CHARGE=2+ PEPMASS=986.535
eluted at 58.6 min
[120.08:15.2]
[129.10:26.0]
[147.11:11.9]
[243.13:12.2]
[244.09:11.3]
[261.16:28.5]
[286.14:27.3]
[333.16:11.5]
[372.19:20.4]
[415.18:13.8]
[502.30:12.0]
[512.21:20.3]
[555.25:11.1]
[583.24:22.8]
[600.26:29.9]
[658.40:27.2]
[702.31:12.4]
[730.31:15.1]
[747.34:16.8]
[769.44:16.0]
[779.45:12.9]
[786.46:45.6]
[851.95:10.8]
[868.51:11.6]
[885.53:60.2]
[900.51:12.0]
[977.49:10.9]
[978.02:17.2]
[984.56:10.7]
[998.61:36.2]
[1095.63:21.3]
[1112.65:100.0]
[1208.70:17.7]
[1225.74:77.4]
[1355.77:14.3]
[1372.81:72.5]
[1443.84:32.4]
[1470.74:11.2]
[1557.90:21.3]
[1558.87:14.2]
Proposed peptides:
* GDLENAFLNLVQRIQNK (confident, 99%)
Modifications: none
Chemical formula: C86H142N26O27
Theoretical neutral mass: 1971.0538 Da
Intensity explained: 87%
Observed mass: 1971.055 Da
Residues whose order the peaks leave open: G1-D2, I14-Q15
Explained peaks: imm. F at 120.08; y1-H2O at 129.10; y1 at 147.11; internal LE at 243.13; internal EN at 244.09; y2 at 261.16; b3 at 286.14; internal NAF at 333.16; y3-NH3 at 372.19; b4 at 415.18; y4 at 502.30; b6-NH3 at 583.24; b6 at 600.26; y5 at 658.40; b7-NH3 at 730.31; b7 at 747.34; y6-NH3 at 769.44; y13++ at 779.45; y6 at 786.46; y7-NH3 at 868.51; y7 at 885.53; y15++ at 900.51; parent-NH3++ at 978.02; y8 at 998.61; y9-NH3 at 1095.63; y9 at 1112.65; y10-NH3 at 1208.70; y10 at 1225.74; y11-NH3 at 1355.77; y11 at 1372.81; y12 at 1443.84

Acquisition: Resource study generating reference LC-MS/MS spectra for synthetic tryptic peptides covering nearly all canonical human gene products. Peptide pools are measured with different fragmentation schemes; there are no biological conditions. Recorded for this sample: run type: standard. The data were collected using HCD fragmentation. The peptides are synthetic standards.